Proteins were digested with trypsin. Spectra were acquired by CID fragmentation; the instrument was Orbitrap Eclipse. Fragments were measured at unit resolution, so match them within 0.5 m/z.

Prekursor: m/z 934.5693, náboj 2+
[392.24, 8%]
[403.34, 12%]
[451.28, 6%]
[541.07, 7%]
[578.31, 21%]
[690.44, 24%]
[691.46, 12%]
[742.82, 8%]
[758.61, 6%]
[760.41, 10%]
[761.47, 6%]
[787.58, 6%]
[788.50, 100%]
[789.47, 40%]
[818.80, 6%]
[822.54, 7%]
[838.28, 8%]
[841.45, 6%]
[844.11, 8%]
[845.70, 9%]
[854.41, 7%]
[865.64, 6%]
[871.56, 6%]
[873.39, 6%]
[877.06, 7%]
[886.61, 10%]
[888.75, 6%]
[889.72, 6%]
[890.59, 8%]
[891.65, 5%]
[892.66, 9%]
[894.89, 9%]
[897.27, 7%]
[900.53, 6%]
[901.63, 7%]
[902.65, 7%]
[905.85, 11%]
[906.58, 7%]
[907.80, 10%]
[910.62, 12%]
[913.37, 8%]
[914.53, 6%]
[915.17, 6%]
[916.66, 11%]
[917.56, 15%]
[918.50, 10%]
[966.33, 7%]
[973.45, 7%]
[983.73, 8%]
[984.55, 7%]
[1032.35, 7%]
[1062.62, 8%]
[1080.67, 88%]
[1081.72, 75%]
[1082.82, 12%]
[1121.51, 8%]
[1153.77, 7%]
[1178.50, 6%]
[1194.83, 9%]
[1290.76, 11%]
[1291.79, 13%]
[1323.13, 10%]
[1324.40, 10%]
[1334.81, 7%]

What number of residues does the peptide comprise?
It has 12 residues.

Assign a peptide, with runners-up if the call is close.
(tmtpro)-SWPIPPPVPAAK(tmtpro)
Confidence in the match: 0.98

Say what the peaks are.
451.28 y1, 690.44 y4, 886.61 y6, 983.73 y7, 1080.67 y8, 1290.76 y10, 392.24 b1, 578.31 b2, 788.50 b4, 760.41 a4, 1062.62 y8-H2O or b7-NH3, 691.46 y4 M+1, 1081.72 y8 M+1

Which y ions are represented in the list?
y1, y4, y6, y7, y8 and y10.